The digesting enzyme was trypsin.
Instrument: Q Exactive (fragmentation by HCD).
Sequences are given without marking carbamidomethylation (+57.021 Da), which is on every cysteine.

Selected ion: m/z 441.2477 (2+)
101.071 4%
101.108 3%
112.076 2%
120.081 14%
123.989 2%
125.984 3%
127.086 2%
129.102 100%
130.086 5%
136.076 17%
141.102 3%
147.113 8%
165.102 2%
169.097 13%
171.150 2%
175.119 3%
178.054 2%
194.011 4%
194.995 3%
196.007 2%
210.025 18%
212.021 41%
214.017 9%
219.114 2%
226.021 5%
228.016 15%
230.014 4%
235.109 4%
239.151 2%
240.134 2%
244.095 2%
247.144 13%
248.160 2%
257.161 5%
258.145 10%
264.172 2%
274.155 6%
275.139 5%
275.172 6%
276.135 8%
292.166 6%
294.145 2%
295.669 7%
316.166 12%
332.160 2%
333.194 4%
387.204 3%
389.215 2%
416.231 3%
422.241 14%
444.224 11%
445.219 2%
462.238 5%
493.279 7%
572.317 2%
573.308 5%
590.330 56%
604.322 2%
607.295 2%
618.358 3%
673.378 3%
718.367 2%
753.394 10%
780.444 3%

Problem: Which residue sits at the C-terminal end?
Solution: It is lysine (K).

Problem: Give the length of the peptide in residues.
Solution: Residues: 7.

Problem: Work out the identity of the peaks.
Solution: 147.11 -> y1 | 275.17 -> y2 | 422.24 -> y3 | 493.28 -> y4 | 247.14 -> y4++ | 590.33 -> y5 | 295.67 -> y5++ | 753.39 -> y6 | 292.17 -> b2 | 389.22 -> b3 | 129.10 -> y1-H2O | 130.09 -> y1-NH3 | 257.16 -> y2-H2O | 258.15 -> y2-NH3 | 573.31 -> y5-NH3 | 274.16 -> b2-H2O | 275.14 -> b2-NH3 | 101.11 -> a1 | 264.17 -> a2 | 316.17 -> int. PAF | 332.16 -> int. YPA | 444.22 -> int. PAFQ | 101.07 -> imm. Q | 120.08 -> imm. F | 136.08 -> imm. Y

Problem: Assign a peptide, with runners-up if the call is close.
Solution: KYPAFQK
Confidence: almost certain, 99%

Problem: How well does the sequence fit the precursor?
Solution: With a calculated m/z of 441.2476, the error comes to +0.2 ppm.

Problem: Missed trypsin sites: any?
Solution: 1 (after K1).